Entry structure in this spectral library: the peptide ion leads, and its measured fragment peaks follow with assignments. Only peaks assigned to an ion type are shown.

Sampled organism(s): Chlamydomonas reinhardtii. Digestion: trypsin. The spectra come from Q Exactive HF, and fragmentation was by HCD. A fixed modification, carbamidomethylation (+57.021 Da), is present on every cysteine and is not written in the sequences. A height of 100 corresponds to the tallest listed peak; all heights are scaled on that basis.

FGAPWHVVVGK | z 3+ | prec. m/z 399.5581
101.071/4 internal GA-28
110.072/6 imm(H)
120.081/100 imm(F)
129.066/2 internal GA
129.102/9 y1-18
130.086/5 y1-17
141.102/2 internal AP-28
147.113/5 y1
159.092/3 imm(W)
169.097/2 internal AP
177.102/5 a2
186.123/3 y2-18
187.107/2 y2-17
199.144/2 internal VV
204.134/13 y2
205.097/13 b2
209.140/2 internal HV-28
237.135/3 internal HV
256.144/7 internal PW-28
284.139/6 internal PW
303.203/5 y3
319.703/3 y6^2
324.143/2 internal WH
336.203/4 internal HVV
402.271/6 y4
404.228/2 y7-17^2
412.744/2 y7^2
421.198/5 internal PWH
423.212/2 internal WHV
435.270/2 internal HVVV
461.269/10 y8^2
501.339/5 y5
520.268/4 internal PWHV
619.336/3 internal PWHVV
638.397/9 y6
718.399/1 internal PWHVVV
824.475/3 y7
921.527/1 y8
Estimated probability: 99%

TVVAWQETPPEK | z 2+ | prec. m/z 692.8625
101.071/8 imm(Q)
129.102/11 y1-18
130.086/3 y1-17
143.118/4 internal VA-28
147.113/6 y1
159.092/11 imm(W)
171.113/3 internal VA
173.129/100 a2
199.107/2 internal TP
201.123/69 b2
227.102/3 internal PE
258.123/4 internal AW
282.181/3 b3-18
300.192/20 b3
315.145/5 internal WQ
324.154/5 internal PPE
341.145/2 internal QET-18
342.166/12 y6-17^2
343.235/3 a4
359.155/2 internal QET
371.229/6 b4
373.207/9 y3
452.249/6 y4-18
470.261/67 y4
571.308/10 y5
682.337/3 y6-18
700.349/8 y6
810.391/3 y7-18
811.388/9 y7-17
828.408/11 y7
1014.488/11 y8
1085.518/14 y9
1184.597/10 y10
Estimated probability: 98%

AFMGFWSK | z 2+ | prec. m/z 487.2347
104.053/13 imm(M)
120.081/100 imm(F)
129.102/7 y1-18
130.086/3 y1-17
147.113/6 y1
159.092/26 imm(W)
177.102/1 internal GF-28
189.069/4 internal MG
191.118/76 a2
205.095/2 internal GF
216.134/4 y2-18
219.113/20 b2
234.145/20 y2
251.122/5 internal FM-28
274.118/3 internal WS
279.117/1 internal FM
306.160/2 internal FW-28
334.155/2 internal FW
336.137/10 internal FMG
391.175/3 internal GFW
402.213/2 y3-18
403.196/1 y3-17
420.224/16 y3
522.214/3 internal MGFW
567.292/4 y4
624.314/21 y5
737.344/1 y6-18
755.354/20 y6
902.422/1 y7
Estimated probability: 99%